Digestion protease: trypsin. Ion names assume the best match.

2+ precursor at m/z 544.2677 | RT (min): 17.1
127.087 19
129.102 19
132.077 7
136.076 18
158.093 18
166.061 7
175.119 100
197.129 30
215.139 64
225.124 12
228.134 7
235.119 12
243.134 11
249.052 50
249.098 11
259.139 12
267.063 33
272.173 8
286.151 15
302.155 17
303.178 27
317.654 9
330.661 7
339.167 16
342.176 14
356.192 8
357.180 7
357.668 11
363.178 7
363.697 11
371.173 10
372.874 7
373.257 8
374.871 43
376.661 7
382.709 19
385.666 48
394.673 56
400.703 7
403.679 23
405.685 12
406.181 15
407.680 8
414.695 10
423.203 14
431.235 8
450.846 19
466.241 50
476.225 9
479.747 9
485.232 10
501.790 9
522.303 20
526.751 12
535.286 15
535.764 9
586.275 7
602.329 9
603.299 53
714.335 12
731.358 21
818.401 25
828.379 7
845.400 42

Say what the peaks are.
175.119,y1 +R
303.178,y2 +Q
466.241,y3 +Y
603.299,y4 +H
302.155,y4++
731.358,y5 +Q
845.400,y6 +N
423.203,y6++
479.747,y7++ +L
243.134,b2 +EL
357.180,b3 +N
485.232,b4 +Q
158.093,y1-NH3
286.151,y2-NH3
586.275,y4-NH3
714.335,y5-NH3
357.668,y5-NH3++
828.379,y6-NH3
414.695,y6-NH3++
225.124,b2-H2O
339.167,b3-H2O
215.139,a2
228.134,internal LN
356.192,internal LNQ
136.076,Y immonium

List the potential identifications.
ELNQHYQR (99%)

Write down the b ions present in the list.
b2, b3 and b4.